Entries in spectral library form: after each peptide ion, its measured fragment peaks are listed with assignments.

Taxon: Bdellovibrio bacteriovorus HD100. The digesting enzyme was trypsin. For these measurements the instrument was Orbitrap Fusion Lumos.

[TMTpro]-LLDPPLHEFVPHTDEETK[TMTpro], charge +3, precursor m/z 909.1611
226.814 65
226.830 53
230.169 36
233.179 11
305.213 31 "tag ion"
376.250 26
385.255 25
418.297 11 "b1"
451.320 67 "y1"
457.222 17
505.293 38
522.355 44
541.343 12
545.830 16 "b7++"
548.372 11
574.297 14 "internal-PPLHE"
610.351 19 "b8++"
610.852 22 "b8++ iso1"
636.334 21
646.408 100 "b3"
650.412 21
679.405 10
683.884 12 "b9++"
684.376 16
721.450 42
722.377 11
765.368 42
792.494 29
798.391 11
800.400 11
820.434 20
878.456 39
900.999 34 "b13++"
912.435 24
913.436 31
939.554 20
940.562 26
1025.525 35
1026.528 84 "y6"
1041.035 30
1048.568 12
1053.640 16
1096.562 23
1097.561 45
1125.593 11
1138.615 17
1168.606 37
1182.681 15
1260.641 33 "y8"
1283.674 14
1295.662 17
1296.658 23
1328.689 11
1367.701 18
1442.767 16
1443.744 10
1513.795 11
1585.840 12
1601.784 18
1656.875 73
1657.877 94
1660.873 24
1661.893 35
1662.892 73
Reliability: high

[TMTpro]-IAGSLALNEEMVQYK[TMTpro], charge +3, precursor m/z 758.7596
226.081 5 "internal-NE-H2O"
226.813 19
226.830 19
228.134 9 "internal-LN"
230.170 5
241.081 4 "internal-EE-H2O"
244.092 16 "internal-NE"
247.107 4
259.092 5 "internal-EE"
268.165 8
305.214 9 "tag ion"
317.198 4
357.176 9 "internal-LNE"
362.719 10
364.734 17
373.135 15 "internal-NEE"
373.740 16
388.288 6
390.303 4 "a1"
409.258 43
418.298 16 "b1"
441.196 5
446.746 4
447.248 5
451.319 73 "y1"
465.801 20
489.336 7 "b2"
514.307 4
546.357 8 "b3"
548.371 7
564.404 4
578.338 4
587.342 42
605.393 3 "a4"
613.381 4
614.382 73 "y2"
620.904 5
632.388 4
633.328 4
633.388 32 "b4"
660.397 3
718.475 5 "a5"
724.428 12 "y3-H2O"
725.414 23 "y3-NH3"
728.460 11 "b5-H2O"
742.441 45 "y3"
746.472 47 "b5"
773.485 5
806.476 3
816.510 8
817.508 100 "b6"
841.509 19 "y4"
892.487 2
929.590 4
930.591 47 "b7"
946.515 9
955.521 3 "y5-NH3"
963.520 8
964.526 8
972.547 8 "y5"
1044.636 10 "b8"
1155.931 2
1173.682 5 "b9"
1302.712 10 "b10"
Reliability: high

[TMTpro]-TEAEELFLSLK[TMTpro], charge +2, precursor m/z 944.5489
226.818 95
226.833 11
230.169 37
232.177 6
233.180 7
243.440 6
274.734 4
305.215 17 "tag ion"
322.779 5
362.232 6
406.261 29 "b1"
432.714 5
451.319 100 "y1"
474.387 6
503.150 5
507.310 7 "a2"
535.304 37 "b2"
564.402 47 "y2"
578.348 7 "a3"
606.341 29 "b3"
651.433 87 "y3"
707.388 15 "a4"
735.382 41 "b4"
740.064 6
764.516 41 "y4"
836.433 13 "a5"
863.417 6
864.425 85 "b5"
864.522 6
911.589 41 "y5"
923.041 10
934.922 5
936.044 28
977.508 74 "b6"
1024.671 14 "y6"
1025.678 16 "y6 iso1"
1096.577 12 "a7"
1124.578 65 "b7"
1153.717 9 "y7"
1154.722 15
1156.226 7
1237.663 31 "b8"
1238.663 46 "b8 iso1"
1283.758 9
1306.691 14 "b9-H2O"
1307.687 24
1324.701 16 "b9"
1325.698 26
1354.799 10
1419.773 8 "b10-H2O"
1420.777 21
1437.780 7 "b10"
1469.736 10
1584.876 6
1594.612 6
1642.717 6
1657.922 7
1659.939 13
1714.968 9
1726.964 11
1727.970 40
1729.955 48
1731.991 36
1732.972 44
Reliability: high